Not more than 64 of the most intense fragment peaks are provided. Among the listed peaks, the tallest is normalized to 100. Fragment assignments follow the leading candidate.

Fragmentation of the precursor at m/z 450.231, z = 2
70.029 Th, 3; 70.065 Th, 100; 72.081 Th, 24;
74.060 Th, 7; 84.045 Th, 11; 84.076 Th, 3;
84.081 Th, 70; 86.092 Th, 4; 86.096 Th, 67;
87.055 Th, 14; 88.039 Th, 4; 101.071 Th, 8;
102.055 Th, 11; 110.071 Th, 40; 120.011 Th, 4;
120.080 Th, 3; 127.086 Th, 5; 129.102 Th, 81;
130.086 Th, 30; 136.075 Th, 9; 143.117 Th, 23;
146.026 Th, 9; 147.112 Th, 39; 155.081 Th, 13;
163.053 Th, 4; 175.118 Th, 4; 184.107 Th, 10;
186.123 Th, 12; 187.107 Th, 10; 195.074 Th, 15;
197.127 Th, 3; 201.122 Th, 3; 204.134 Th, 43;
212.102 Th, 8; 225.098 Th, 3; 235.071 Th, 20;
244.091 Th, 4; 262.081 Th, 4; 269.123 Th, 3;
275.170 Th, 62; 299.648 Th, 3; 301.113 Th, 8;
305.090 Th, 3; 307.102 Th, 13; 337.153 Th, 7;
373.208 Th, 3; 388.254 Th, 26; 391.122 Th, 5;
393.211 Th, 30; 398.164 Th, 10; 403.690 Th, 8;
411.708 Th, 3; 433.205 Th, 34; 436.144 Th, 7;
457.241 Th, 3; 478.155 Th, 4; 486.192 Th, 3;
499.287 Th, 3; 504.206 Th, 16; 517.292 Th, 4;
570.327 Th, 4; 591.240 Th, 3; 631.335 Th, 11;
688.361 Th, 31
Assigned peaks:
m/z 147.112: y1
m/z 204.134: y2
m/z 275.170: y3
m/z 388.254: y4
m/z 517.292: y5
m/z 631.335: y6
m/z 688.361: y7
m/z 393.211: y8^2
m/z 212.102: b2
m/z 269.123: b3
m/z 129.102: y1-H2O
m/z 130.086: y1-NH3
m/z 186.123: y2-H2O
m/z 187.107: y2-NH3
m/z 499.287: y5-H2O
m/z 195.074: b2-NH3
m/z 87.055: a1
m/z 184.107: a2
m/z 127.086: internal PG-CO
m/z 155.081: internal PG
m/z 244.091: internal NE
m/z 301.113: internal GNE
m/z 398.164: internal PGNE
m/z 70.065: imm(P)
m/z 84.045: imm(E-H2O)
m/z 84.081: imm(K-NH3)
m/z 86.096: imm(L/I)
m/z 102.055: imm(E)
Top hit: NPGNEIAGK
ID confidence: 0.99
Other contenders: none
PTMs: none; Matched intensity: 71%; Backbone bonds with an ion: 8 of 8; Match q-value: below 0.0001; Protein: Large ribosomal subunit protein uL11m (MEDL_11000, A0A8S3QS15); Location: 459-467; Neutral mass: 898.447 Da; Order not fixed by the main ion series: none

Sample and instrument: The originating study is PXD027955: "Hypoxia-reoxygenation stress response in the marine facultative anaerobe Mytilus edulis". The biological source of the sample is Mytilus edulis. Conditions of this sample: material: digestive gland mitochondria; extract: phosphoprotein enrichment; treatment: normoxic control. Digested with trypsin. Tandem mass spectra were obtained on Q Exactive.